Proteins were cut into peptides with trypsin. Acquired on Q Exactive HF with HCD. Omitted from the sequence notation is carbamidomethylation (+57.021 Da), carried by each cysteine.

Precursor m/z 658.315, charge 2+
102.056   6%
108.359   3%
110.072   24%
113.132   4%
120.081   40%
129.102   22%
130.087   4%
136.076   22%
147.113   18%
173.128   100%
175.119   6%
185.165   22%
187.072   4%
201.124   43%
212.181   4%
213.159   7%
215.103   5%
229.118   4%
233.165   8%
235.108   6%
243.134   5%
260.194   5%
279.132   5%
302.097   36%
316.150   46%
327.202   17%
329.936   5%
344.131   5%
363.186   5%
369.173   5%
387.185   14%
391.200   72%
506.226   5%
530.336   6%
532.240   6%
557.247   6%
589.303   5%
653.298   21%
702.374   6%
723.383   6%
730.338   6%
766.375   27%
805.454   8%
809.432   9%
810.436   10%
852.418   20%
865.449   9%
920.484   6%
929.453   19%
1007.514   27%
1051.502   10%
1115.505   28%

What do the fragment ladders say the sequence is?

A neutral mass of 1314.615 Da follows from the precursor at m/z 658.315 with charge 2+.

The y-ion series, read from the C-terminus, with a start of 19.018 (water plus a proton):
y1 147.113: +128.095 = K
y3 391.200: +244.087 = possibly D + E, or M(+15.99) + P (order not shown)
y4 506.226: +115.026 = D
y5 653.298: +147.072 = F
y6 766.375: +113.077 = L/I
y7 929.453: +163.078 = Y
y9 1115.505: +186.052 = possibly A + D, or E + G (order not shown)
Difference between MH+ and the last y ion: 200.12 = possibly L/I + S, or T + V (order not shown)

For the b series, read from the N-terminus and start from a proton (1.007):
b2 201.124: +200.117 = possibly L/I + S, or T + V (order not shown)
b3 316.150: +115.026 = D
b4 387.185: +71.035 = A

From these steps alone: {200.117}DAYLFD{244.087}K. L is written for L/I.

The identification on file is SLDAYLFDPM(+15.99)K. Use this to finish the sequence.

- SL: calculated 200.116, observed 200.117
- PM(+15.99): calculated 244.088, observed 244.087
Its calculated mass is 1314.617 Da, and the precursor gives 1314.615.

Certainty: confident
Interpreted peaks: 173.128 a2, 391.200 y3, 316.150 b3, 201.124 b2, 120.081 Imm-F, 1115.505 y9, 766.375 y6, 129.102 y1-H2O, 136.076 Imm-Y, 653.298 y5, 929.453 y7, 147.113 y1, 327.202 y3-CH4SO, 387.185 b4, 1051.502 y9-CH4SO, 865.449 y7-CH4SO, 235.108 AY internal, 532.240 b5-H2O, 506.226 y4, 369.173 b4-H2O, 130.087 y1-NH3, 187.072 DA internal, 229.118 LD internal
Likely also present: HSLLGASGEISDFQEILR, charge 3, m/z 658.01; its peaks: 175.119 y1, 805.454 y6, 852.418 b9, 920.484 y7, 1007.514 y8